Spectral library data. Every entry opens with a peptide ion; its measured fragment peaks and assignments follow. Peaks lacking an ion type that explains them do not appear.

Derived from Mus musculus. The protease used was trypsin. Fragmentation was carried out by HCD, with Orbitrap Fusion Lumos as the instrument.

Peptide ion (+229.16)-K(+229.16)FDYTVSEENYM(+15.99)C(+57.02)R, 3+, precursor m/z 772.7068
1665.685|9 <y13-CH4SO>
1518.616|5 <y12-CH4SO>
1403.590|34 <y11-CH4SO>
1240.526|13 <y10-CH4SO>
1212.701|5 <b6>
1139.480|17 <y9-CH4SO>
1113.634|8 <b5>
1104.408|5 <y8>
1040.410|44 <y8-CH4SO>
953.379|10 <y7-CH4SO>
849.523|15 <b3>
836.436|20 <b10 2+>
824.336|14 <y6-CH4SO>
779.414|22 <b9 2+>
751.374|65 <prec-CH4SO 3+>
714.893|16 <b8 2+>
705.888|6 <b8-H2O 2+>
695.294|14 <y5-CH4SO>
650.372|15 <b7 2+>
641.367|7 <b7-H2O 2+>
606.856|21 <b6 2+>
587.428|5 <b1>
557.321|34 <b5 2+>
548.317|9 <b5-H2O 2+>
506.797|14 <b4 2+>
425.266|100 <b3 2+>
418.187|5 <y3-CH4SO>
335.150|5 <y2>
318.123|8 <y2-NH3>
294.218|5 <b1 2+>
230.170|24 <intact tag>
175.119|9 <y1>
136.076|8 <immonium Y>
Match confidence: 99%

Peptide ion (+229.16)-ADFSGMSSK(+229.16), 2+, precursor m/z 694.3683
1087.529|6 <y8>
972.503|18 <y7>
925.429|6 <b7>
838.396|16 <b6>
825.434|17 <y6>
810.402|7 <a6>
738.403|15 <y5>
707.356|14 <b5>
681.381|7 <y4>
650.335|12 <b4>
622.340|4 <a4>
563.303|16 <b3>
550.340|20 <y3>
535.308|7 <a3>
463.308|14 <y2>
416.235|77 <b2>
376.276|25 <y1>
301.208|20 <b1>
273.213|16 <a1>
230.170|100 <intact tag>
120.081|5 <immonium F>
Match confidence: 99%

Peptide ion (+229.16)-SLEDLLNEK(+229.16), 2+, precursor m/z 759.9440
1202.682|11 <y8>
1143.609|16 <b8>
1089.598|12 <y7>
1014.566|18 <b7>
960.556|15 <y6>
900.524|34 <b6>
872.529|5 <a6>
845.529|38 <y5>
787.440|39 <b5>
750.938|12 <prec-H2O 2+>
732.446|16 <y4>
674.356|100 <b4>
619.361|32 <y3>
559.329|19 <b3>
531.334|6 <a3>
505.319|16 <y2>
430.287|15 <b2>
402.292|6 <a2>
376.276|52 <y1>
317.202|22 <b1>
289.207|8 <a1>
230.170|79 <intact tag>
Match confidence: 99%